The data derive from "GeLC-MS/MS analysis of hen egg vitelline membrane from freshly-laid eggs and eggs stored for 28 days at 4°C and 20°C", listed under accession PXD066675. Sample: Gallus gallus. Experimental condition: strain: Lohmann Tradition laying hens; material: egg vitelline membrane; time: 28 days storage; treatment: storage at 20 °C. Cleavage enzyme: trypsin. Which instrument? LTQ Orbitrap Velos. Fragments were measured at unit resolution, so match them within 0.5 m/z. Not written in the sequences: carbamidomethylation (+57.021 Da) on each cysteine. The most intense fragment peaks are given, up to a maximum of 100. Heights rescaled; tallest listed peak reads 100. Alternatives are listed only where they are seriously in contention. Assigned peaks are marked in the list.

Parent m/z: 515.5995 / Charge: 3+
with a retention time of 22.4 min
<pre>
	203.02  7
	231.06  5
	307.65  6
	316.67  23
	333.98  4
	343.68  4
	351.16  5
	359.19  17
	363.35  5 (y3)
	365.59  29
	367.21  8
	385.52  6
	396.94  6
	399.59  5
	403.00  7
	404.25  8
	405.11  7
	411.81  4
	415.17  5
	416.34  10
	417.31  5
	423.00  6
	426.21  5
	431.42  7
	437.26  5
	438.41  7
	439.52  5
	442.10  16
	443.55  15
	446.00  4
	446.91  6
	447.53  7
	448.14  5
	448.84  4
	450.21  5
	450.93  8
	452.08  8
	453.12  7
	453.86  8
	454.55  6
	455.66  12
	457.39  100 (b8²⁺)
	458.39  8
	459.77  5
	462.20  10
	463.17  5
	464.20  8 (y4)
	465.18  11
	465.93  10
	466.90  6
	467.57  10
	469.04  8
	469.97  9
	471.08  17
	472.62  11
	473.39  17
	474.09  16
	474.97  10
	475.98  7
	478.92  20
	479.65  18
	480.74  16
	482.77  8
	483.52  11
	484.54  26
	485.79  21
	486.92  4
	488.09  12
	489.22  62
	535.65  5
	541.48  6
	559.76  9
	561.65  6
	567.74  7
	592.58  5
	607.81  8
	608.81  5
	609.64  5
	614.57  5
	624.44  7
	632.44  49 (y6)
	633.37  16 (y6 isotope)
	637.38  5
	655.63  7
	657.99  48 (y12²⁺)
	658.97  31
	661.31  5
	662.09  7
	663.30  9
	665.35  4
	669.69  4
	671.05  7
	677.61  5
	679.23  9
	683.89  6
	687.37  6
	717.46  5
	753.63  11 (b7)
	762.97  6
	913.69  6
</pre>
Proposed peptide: TEVRPGLCPATSTR
Confidence: confident, 99%
Modifications: only the fixed ones
Formula: C63H109N21O22S
Theoretical neutral mass: 1543.7777 Da
Share of listed intensity explained: 22%
Protein match: WAP four-disulfide core domain 2 (WFDC2, A0A8V0YTD7)
Protein's organism: Gallus gallus
Peptide ends: one end was not made by the enzyme
Residues whose order the peaks leave open: T1-E2, V3-L7, P9-A10, S12-R14